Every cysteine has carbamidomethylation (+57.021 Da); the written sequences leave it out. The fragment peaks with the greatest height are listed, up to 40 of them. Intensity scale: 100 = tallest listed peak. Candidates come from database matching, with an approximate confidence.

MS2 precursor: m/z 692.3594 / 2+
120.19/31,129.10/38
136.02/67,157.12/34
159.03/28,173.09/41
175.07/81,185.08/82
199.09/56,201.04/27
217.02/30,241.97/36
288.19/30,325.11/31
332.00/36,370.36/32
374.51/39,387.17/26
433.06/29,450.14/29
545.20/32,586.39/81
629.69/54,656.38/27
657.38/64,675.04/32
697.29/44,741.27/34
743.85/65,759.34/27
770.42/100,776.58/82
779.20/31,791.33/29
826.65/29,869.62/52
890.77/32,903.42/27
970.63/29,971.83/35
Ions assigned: 175.07 y1 +R; 129.10 b2 +AG; 241.97 b3 +I; 157.12 y1-H2O
Proposed peptides:
  AGILEPSEPSEVR, probable, 90%
Chemical formula: C59H98N16O22; Calculated mass: 1382.7042 Da; Error: +0.1 ppm; Organism: Mycolicibacterium smegmatis; Observed mass: 1382.704 Da

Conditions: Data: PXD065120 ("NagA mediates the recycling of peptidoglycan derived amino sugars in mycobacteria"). Material from Mycolicibacterium smegmatis was analysed. Conditions of this sample: material: whole cells; medium: Middlebrook 7H9; time: mid-exponential phase (OD600 0.8); genotype: wild type. The digest was prepared with trypsin. The peptides were measured on Orbitrap Fusion. Fragment tolerance: 0.5 m/z.